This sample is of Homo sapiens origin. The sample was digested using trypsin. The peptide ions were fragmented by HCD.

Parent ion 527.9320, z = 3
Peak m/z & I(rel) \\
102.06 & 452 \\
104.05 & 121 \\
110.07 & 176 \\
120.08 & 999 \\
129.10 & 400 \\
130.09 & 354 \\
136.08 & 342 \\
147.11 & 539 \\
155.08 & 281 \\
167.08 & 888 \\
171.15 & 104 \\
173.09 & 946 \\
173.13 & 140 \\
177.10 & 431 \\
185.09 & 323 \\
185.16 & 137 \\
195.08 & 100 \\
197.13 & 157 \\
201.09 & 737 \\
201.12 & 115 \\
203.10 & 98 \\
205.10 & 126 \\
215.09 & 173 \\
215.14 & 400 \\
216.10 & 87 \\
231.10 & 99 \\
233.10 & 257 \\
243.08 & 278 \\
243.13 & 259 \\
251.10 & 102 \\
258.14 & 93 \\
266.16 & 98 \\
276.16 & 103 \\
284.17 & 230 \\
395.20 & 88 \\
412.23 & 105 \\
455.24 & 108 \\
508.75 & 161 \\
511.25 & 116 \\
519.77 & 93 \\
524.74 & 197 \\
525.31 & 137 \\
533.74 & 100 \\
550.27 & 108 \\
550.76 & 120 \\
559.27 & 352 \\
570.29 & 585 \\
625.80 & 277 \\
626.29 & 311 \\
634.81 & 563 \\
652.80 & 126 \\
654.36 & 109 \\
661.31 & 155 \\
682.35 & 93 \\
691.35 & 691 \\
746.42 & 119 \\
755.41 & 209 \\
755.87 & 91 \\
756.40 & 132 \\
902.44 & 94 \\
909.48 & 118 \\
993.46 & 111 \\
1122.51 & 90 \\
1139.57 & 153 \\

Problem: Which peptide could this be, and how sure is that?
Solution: AEIETEYSRNLEK
Estimated probability: 0.99
Other possibilities: none

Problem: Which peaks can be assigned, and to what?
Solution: 102.06 is E immonium, 129.10 is y1-H2O, 130.09 is y1-NH3, 136.08 is Y immonium, 147.11 is y1, 173.09 is a2, 201.09 is b2, 203.10 is int. ET-CO, 215.14 is int. EI-CO, 231.10 is int. ET, 243.13 is int. EI, 251.10 is int. YS, 258.14 is y2-H2O, 276.16 is y2, 455.24 is y7^2+, 511.25 is y8-NH3^2+, 519.77 is y8^2+, 570.29 is y9^2+, 625.80 is y10-H2O^2+, 634.81 is y10^2+, 682.35 is y11-H2O^2+, 691.35 is y11^2+, 746.42 is y6, 755.87 is y12^2+, 909.48 is y7, 1139.57 is y9

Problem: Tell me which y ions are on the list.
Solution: y1, y2, y6, y7, y8, y9, y10, y11 and y12.

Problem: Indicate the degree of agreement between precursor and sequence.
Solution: Using the theoretical m/z of 527.9300, one obtains an error of +3.8 ppm.

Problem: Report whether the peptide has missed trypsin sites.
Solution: The peptide has 1, after R9.

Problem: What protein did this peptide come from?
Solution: SLIT-ROBO Rho GTPase-activating protein 1 (SRGAP1, Q7Z6B7), residues 57 to 69.